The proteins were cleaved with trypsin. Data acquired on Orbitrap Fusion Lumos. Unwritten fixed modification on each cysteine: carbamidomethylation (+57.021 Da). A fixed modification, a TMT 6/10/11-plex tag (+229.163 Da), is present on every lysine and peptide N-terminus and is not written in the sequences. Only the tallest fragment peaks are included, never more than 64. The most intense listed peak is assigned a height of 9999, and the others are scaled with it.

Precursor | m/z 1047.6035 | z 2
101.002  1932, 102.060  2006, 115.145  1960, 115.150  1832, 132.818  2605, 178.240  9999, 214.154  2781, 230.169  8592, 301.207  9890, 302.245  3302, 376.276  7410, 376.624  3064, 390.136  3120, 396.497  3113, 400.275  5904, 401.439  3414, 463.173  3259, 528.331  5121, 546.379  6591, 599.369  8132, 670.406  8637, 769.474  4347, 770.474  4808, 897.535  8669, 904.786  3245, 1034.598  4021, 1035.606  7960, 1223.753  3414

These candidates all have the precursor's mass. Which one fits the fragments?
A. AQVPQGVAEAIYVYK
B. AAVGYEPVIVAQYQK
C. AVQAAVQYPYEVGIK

Selected: C, AVQAAVQYPYEVGIK. How many b and y ions does each candidate match? 3 for A, 3 for B and 10 for C.

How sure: high
Matched peaks: 230.169 intact tag, 301.207 b1, 376.276 y1, 400.275 b2, 528.331 b3, 546.379 y3, 599.369 b4, 670.406 b5, 769.474 b6, 897.535 b7, 1034.598 y7